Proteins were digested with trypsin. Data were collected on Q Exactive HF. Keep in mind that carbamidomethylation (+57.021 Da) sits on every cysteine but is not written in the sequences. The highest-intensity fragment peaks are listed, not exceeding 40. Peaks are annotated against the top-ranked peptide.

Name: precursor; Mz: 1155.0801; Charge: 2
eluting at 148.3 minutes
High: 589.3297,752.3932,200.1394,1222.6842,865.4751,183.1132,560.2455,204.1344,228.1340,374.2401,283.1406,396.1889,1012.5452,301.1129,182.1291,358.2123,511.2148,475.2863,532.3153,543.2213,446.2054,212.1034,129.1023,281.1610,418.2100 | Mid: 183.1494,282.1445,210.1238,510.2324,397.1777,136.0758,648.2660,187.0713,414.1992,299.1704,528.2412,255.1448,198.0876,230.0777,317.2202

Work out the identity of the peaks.
204.13: y2 +GK, 317.22: y3 +L, 374.24: y4 +G, 475.29: y5 +T, 589.33: y7 +GG, 752.39: y8 +Y, 865.48: y9 +L, 1012.55: y10 +F, 1222.68: y12 +PL, 228.13: b2 +QV, 299.17: b3 +A, 414.20: b4 +D, 528.24: b5 +N, 129.10: y1-18, 210.12: b2-18, 281.16: b3-18, 282.14: b3-17, 396.19: b4-18, 510.23: b5-18, 511.21: b5-17, 200.14: a2, 187.07: internal-AD, 212.10: internal-NP, 230.08: internal-DN, 283.14: internal-PGGA, 301.11: internal-ADN, 358.21: internal-PLF, 446.21: internal-AYNP, 560.25: internal-PGGAYN, 136.08: immonium Y

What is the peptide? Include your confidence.
QVADNPGGAYNPLFLYGGTGLGK - very high

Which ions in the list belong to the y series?
y2, y3, y4, y5, y7, y8, y9, y10 and y12.